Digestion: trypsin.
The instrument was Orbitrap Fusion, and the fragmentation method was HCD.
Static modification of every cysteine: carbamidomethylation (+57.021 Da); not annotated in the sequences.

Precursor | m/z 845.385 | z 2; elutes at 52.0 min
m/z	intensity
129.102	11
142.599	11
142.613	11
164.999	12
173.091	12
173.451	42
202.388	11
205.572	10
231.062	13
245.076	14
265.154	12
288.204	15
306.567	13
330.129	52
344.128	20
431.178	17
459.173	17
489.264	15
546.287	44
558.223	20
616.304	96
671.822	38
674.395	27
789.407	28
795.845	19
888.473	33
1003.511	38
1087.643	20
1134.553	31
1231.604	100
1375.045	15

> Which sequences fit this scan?
VDDEPMDVDKGPGSTK, probability 0.99

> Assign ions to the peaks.
129.102 [y1-H2O+], 231.062 [internal-DD], 245.076 [internal-DE], 330.129 [b3+], 344.128 [internal-PMD], 431.178 [a4+], 459.173 [b4+], 489.264 [y5+], 546.287 [y6+], 558.223 [internal-PMDVD], 616.304 [y12++], 671.822 [y13-H2O++], 674.395 [y7+], 789.407 [y8+], 795.845 [y15++], 888.473 [y9+], 1003.511 [y10+], 1134.553 [y11+], 1231.604 [y12+]

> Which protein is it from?
Protein Red (IK, Q13123), residues 389 to 404.

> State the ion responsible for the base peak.
The ion observed at m/z 1231.604 is y12+. It represents the last 12 residues (PMDVDKGPGSTK), charge 1+.

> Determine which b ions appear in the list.
b3 and b4.

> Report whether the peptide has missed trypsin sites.
missed=1; after K10.